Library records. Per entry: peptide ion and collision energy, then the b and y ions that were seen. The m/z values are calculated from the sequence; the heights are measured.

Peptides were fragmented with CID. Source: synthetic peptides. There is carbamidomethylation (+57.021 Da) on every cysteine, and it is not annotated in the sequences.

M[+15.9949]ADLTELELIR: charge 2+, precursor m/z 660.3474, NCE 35
219.080 ... 18 (b2)
288.203 ... 13 (y2)
322.211 ... 1 (y5++)
334.107 ... 29 (b3)
401.287 ... 26 (y3)
437.256 ... 1 (y7++)
447.191 ... 24 (b4)
493.798 ... 1 (y8++)
530.330 ... 46 (y4)
548.238 ... 14 (b5)
551.311 ... 1 (y9++)
643.414 ... 38 (y5)
677.281 ... 6 (b6)
772.456 ... 59 (y6)
790.365 ... 12 (b7)
873.504 ... 100 (y7)
919.408 ... 12 (b8)
986.588 ... 37 (y8)
1032.492 ... 13 (b9)
1101.615 ... 38 (y9)
1145.576 ... 14 (b10)
1172.652 ... 3 (y10)

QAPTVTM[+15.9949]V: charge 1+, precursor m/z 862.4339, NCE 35
265.122 ... 2 (y2)
297.156 ... 1 (b3)
366.169 ... 15 (y3)
398.203 ... 1 (b4)
465.238 ... 4 (y4)
497.272 ... 7 (b5)
566.285 ... 1 (y5)
598.320 ... 7 (b6)
663.338 ... 100 (y6)
734.375 ... 3 (y7)
745.355 ... 12 (b7)

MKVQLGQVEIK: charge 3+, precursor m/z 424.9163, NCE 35
147.113 ... 20 (y1)
180.109 ... 1 (b3++)
195.123 ... 1 (y3++)
244.138 ... 6 (b4++)
244.658 ... 6 (y4++)
260.143 ... 43 (b2)
260.197 ... 43 (y2)
300.681 ... 11 (b5++)
308.687 ... 13 (y5++)
329.191 ... 22 (b6++)
337.198 ... 17 (y6++)
359.211 ... 6 (b3)
389.239 ... 25 (y3)
393.221 ... 29 (b7++)
393.740 ... 29 (y7++)
442.755 ... 8 (b8++)
457.769 ... 12 (y8++)
487.270 ... 8 (b4)
488.308 ... 43 (y4)
507.276 ... 69 (b9++)
507.303 ... 69 (y9++)
571.351 ... 100 (y10++)
600.354 ... 12 (b5)
616.366 ... 30 (y5)
657.375 ... 11 (b6)
673.388 ... 40 (y6)
785.434 ... 4 (b7)
786.472 ... 9 (y7)
884.502 ... 2 (b8)

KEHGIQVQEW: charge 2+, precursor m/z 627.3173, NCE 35
205.097 ... 8 (y1)
258.145 ... 9 (b2)
283.158 ... 1 (b5++)
334.140 ... 7 (y2)
347.188 ... 1 (b6++)
395.204 ... 11 (b3)
396.722 ... 4 (b7++)
452.225 ... 9 (b4)
460.751 ... 15 (b8++)
462.198 ... 9 (y3)
498.749 ... 2 (y8++)
525.272 ... 100 (b9++)
561.267 ... 7 (y4)
563.270 ... 1 (y9++)
565.309 ... 32 (b5)
689.325 ... 15 (y5)
693.368 ... 20 (b6)
792.436 ... 37 (b7)
802.409 ... 2 (y6)
859.431 ... 5 (y7)
920.495 ... 42 (b8)
996.490 ... 10 (y8)
1049.537 ... 14 (b9)
1125.532 ... 1 (y9)

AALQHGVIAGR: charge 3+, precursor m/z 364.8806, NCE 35
143.081 ... 7 (b2)
152.092 ... 1 (y3++)
175.119 ... 1 (y1)
208.634 ... 3 (y4++)
232.140 ... 2 (y2)
256.166 ... 2 (b3)
258.169 ... 1 (y5++)
261.145 ... 1 (b5++)
286.679 ... 1 (y6++)
289.656 ... 1 (b6++)
303.178 ... 8 (y3)
339.190 ... 6 (b7++)
355.209 ... 3 (y7++)
384.224 ... 1 (b4)
395.732 ... 4 (b8++)
416.262 ... 9 (y4)
419.238 ... 8 (y8++)
431.251 ... 3 (b9++)
475.780 ... 100 (y9++)
511.299 ... 10 (y10++)
515.330 ... 1 (y5)
521.283 ... 1 (b5)
572.352 ... 1 (y6)
578.305 ... 1 (b6)
677.373 ... 3 (b7)
709.410 ... 1 (y7)
790.457 ... 1 (b8)

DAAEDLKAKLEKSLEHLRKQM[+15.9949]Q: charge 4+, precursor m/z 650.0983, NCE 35
187.071 ... 6 (b2)
236.127 ... 1 (y5+++)
258.108 ... 9 (b3)
273.822 ... 1 (y6+++)
294.112 ... 4 (y2)
319.508 ... 1 (y7+++)
352.529 ... 1 (b10+++)
372.182 ... 1 (b7++)
387.151 ... 5 (b4)
395.543 ... 1 (b11+++)
400.217 ... 1 (y9+++)
410.229 ... 3 (y6++)
422.170 ... 1 (y3)
429.228 ... 1 (y10+++)
438.242 ... 2 (b12+++)
467.252 ... 1 (b13+++)
471.748 ... 5 (b9++)
471.926 ... 5 (y11+++)
478.758 ... 28 (y7++)
502.178 ... 7 (b5)
504.947 ... 1 (b14+++)
528.290 ... 6 (b10++)
543.280 ... 5 (y8++)
550.265 ... 8 (y4)
552.635 ... 33 (y13+++)
592.812 ... 17 (b11++)
593.648 ... 10 (b16+++)
599.822 ... 16 (y9++)
615.262 ... 14 (b6)
619.012 ... 42 (y15+++)
631.342 ... 52 (b17+++)
643.338 ... 21 (y10++)
656.859 ... 3 (b12++)
661.710 ... 20 (y16+++)
683.376 ... 6 (b18+++)
699.405 ... 73 (y17+++)
706.366 ... 9 (y5)
707.385 ... 35 (y11++)
737.747 ... 100 (y18+++)
743.357 ... 7 (b7)
756.917 ... 9 (b14++)
768.760 ... 10 (b20+++)
771.906 ... 19 (y12++)
814.394 ... 8 (b8)
817.772 ... 50 (b21+++)
819.451 ... 7 (y6)
821.438 ... 19 (b15++)
828.120 ... 16 (y21+++)
828.448 ... 34 (y13++)
892.496 ... 21 (y14++)
928.015 ... 12 (y15++)
942.489 ... 10 (b9)
946.510 ... 1 (b17++)
956.509 ... 3 (y7)
1024.560 ... 1 (b18++)
1048.604 ... 2 (y17++)
1055.573 ... 2 (b10)
1085.552 ... 1 (y8)
1088.608 ... 1 (b19++)
1152.637 ... 2 (b20++)
1184.616 ... 1 (b11)
1198.636 ... 1 (y9)
1285.668 ... 1 (y10)

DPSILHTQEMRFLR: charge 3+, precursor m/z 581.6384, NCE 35
175.119 ... 1 (y1)
213.087 ... 2 (b2)
218.139 ... 1 (y3++)
288.203 ... 1 (y2)
296.190 ... 1 (y4++)
300.119 ... 5 (b3)
332.177 ... 1 (b6++)
361.710 ... 26 (y5++)
382.701 ... 1 (b7++)
413.203 ... 3 (b4)
426.231 ... 2 (y6++)
435.271 ... 1 (y3)
490.261 ... 3 (y7++)
511.251 ... 34 (b9++)
526.287 ... 11 (b5)
540.785 ... 11 (y8++)
576.771 ... 1 (b10++)
591.373 ... 1 (y4)
609.314 ... 61 (y9++)
654.822 ... 1 (b11++)
663.346 ... 3 (b6)
665.856 ... 100 (y10++)
722.398 ... 43 (y11++)
722.413 ... 43 (y5)
728.356 ... 2 (b12++)
764.394 ... 1 (b7)
765.914 ... 44 (y12++)
784.898 ... 2 (b13++)
814.440 ... 1 (y13++)
851.456 ... 1 (y6)
892.452 ... 1 (b8)
979.514 ... 1 (y7)
1021.495 ... 3 (b9)
1152.535 ... 1 (b10)

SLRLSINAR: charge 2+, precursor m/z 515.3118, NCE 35
175.119 ... 16 (y1)
201.123 ... 13 (b2)
237.145 ... 1 (y4++)
246.156 ... 5 (y2)
279.174 ... 1 (b5++)
335.716 ... 1 (b6++)
337.203 ... 1 (y6++)
357.224 ... 29 (b3)
360.199 ... 11 (y3)
392.737 ... 2 (b7++)
415.254 ... 14 (y7++)
428.256 ... 2 (b8++)
470.309 ... 7 (b4)
471.796 ... 6 (y8++)
473.283 ... 16 (y4)
557.341 ... 10 (b5)
560.315 ... 61 (y5)
670.425 ... 23 (b6)
673.399 ... 100 (y6)
784.468 ... 30 (b7)
829.500 ... 1 (y7)
855.505 ... 41 (b8)
942.584 ... 1 (y8)

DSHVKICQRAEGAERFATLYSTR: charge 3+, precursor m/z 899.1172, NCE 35
263.635 ... 1 (y4++)
276.167 ... 1 (y2)
284.148 ... 1 (b5++)
320.177 ... 1 (y5++)
340.125 ... 11 (b3)
363.199 ... 1 (y3)
370.701 ... 1 (y6++)
406.219 ... 1 (y7++)
439.194 ... 8 (b4)
526.262 ... 4 (y4)
557.804 ... 17 (y9++)
567.289 ... 3 (b5)
598.304 ... 1 (b10++)
622.325 ... 2 (y10++)
639.346 ... 4 (y5)
657.844 ... 2 (y11++)
680.373 ... 4 (b6)
686.354 ... 100 (y12++)
691.336 ... 1 (b12++)
726.854 ... 7 (b13++)
740.394 ... 8 (y6)
750.876 ... 5 (y13++)
786.394 ... 21 (y14++)
791.376 ... 6 (b14++)
811.431 ... 15 (y7)
840.403 ... 8 (b7)
864.445 ... 13 (y15++)
869.426 ... 35 (b15++)
928.474 ... 5 (y16++)
942.960 ... 2 (b16++)
958.499 ... 21 (y8)
968.462 ... 3 (b8)
978.479 ... 11 (b17++)
1008.489 ... 5 (y17++)
1029.003 ... 5 (b18++)
1065.031 ... 9 (y18++)
1085.545 ... 4 (b19++)
1114.600 ... 3 (y9)
1124.563 ... 4 (b9)
1129.079 ... 8 (y19++)
1167.076 ... 5 (b20++)
1178.613 ... 5 (y20++)
1195.600 ... 7 (b10)
1210.592 ... 8 (b21++)
1243.643 ... 4 (y10)
1247.143 ... 7 (y21++)
1261.116 ... 12 (b22++)
1290.659 ... 1 (y22++)
1314.680 ... 1 (y11)
1324.643 ... 23 (b11)
1371.702 ... 1 (y12)
1381.664 ... 1 (b12)
1452.701 ... 1 (b13)
1500.744 ... 1 (y13)
1571.781 ... 1 (y14)
1581.744 ... 5 (b14)
1855.941 ... 1 (y16)
1884.913 ... 1 (b16)